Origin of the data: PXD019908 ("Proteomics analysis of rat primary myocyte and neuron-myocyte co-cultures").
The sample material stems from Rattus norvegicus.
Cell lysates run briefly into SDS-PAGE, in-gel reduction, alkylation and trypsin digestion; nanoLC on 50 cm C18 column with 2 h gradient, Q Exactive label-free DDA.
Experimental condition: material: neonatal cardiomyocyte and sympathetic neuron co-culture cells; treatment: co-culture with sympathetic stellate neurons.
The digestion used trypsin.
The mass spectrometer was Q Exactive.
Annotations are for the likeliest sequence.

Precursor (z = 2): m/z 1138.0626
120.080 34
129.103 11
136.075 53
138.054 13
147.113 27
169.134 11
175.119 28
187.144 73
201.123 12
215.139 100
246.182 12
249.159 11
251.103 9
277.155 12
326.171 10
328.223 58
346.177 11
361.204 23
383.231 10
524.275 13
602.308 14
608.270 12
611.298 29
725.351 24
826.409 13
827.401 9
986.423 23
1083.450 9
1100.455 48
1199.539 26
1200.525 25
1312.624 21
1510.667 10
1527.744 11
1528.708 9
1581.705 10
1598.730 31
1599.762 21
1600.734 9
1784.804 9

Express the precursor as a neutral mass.
The expression (m/z − 1.00728) × 2 evaluates to 2274.111 Da.

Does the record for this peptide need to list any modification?
Yes, the peptide has carbamidomethylation on C13.

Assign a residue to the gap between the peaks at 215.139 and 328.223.
Gap of 113.084 observed, consistent with residue mass 113.084 for leucine or isoleucine (L/I).

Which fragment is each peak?
215.139  b2
187.144  a2
328.223  b3
136.075  imm(Y)
1100.455  y9
1598.730  y14
611.298  y5
147.113  y1
1199.539  y10
725.351  y6
986.423  y8
361.204  y3
1312.624  y11
826.409  y7
524.275  y4
277.155  internal LY
246.182  y2
129.103  y1-H2O
249.159  internal LY-CO
1510.667  y13-NH3
1581.705  y14-NH3
251.103  internal YS
1083.450  y9-NH3

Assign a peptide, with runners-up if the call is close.
  TILYSVANTLVNC[Carbamidomethyl]TNSYDVK | secure

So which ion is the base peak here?
The peak at m/z 215.139 belongs to b2, i.e. the first 2 residues (TI), charge 1+.

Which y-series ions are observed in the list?
y1, y2, y3, y4, y5, y6, y7, y8, y9, y10, y11 and y14.